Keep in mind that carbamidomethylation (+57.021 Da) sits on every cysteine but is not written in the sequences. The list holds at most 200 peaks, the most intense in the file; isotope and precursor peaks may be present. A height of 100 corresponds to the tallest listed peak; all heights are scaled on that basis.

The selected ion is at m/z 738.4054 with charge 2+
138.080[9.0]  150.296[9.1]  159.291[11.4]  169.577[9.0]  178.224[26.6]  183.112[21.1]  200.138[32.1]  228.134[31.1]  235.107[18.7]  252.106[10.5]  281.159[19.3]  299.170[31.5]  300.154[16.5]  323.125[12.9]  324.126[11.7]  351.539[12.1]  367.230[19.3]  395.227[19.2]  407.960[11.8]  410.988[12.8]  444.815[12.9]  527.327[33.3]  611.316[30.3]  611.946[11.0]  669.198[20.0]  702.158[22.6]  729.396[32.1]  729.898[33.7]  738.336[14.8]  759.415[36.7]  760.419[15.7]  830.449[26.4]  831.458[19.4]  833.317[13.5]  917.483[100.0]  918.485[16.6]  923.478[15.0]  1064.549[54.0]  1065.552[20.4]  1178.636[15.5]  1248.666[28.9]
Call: QVALFSATMPAAIR (confident)
Mods: none
Formula: C66H110N18O18S
Monoisotopic mass: 1474.7966 Da
Error: -0.3 ppm
Intensity explained: 62%
Bonds covered: 7 of 13
From protein: ATP-dependent RNA helicase DeaD (deaD, A0R2A4)
Organism: Mycolicibacterium smegmatis
Measured neutral mass: 1474.796 Da
Interpreted peaks: 917.483 = y9, 1064.549 = y10, 759.415 = y7, 729.898 = prec-H2O²⁺ isotope, 527.327 = y5, 200.138 = a2, 729.396 = prec-H2O²⁺, 299.170 = b3, 228.134 = b2, 1248.666 = y12, 830.449 = y8, 1065.552 = y10 isotope, 831.458 = y8 isotope, 281.159 = b3-H2O, 395.227 = b4-NH3, 235.107 = internal FS, 918.485 = y9 isotope, 760.419 = y7 isotope

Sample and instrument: Origin (species): Mycolicibacterium smegmatis. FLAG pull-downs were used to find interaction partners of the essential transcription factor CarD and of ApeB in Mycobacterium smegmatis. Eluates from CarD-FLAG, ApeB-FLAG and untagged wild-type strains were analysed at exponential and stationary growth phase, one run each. Sample details: material: cells; genotype: CarD-FLAG; treatment: anhydrotetracycline induction; dose: 1 ng/mL anhydrotetracycline; time: stationary phase (24 h); medium: Middlebrook 7H9 with 0.2% glycerol and 0.05% Tween 80; extract: anti-FLAG immunoprecipitation eluate. Digestion was done with trypsin. Fragmentation was carried out by HCD, with Orbitrap Fusion Lumos as the instrument.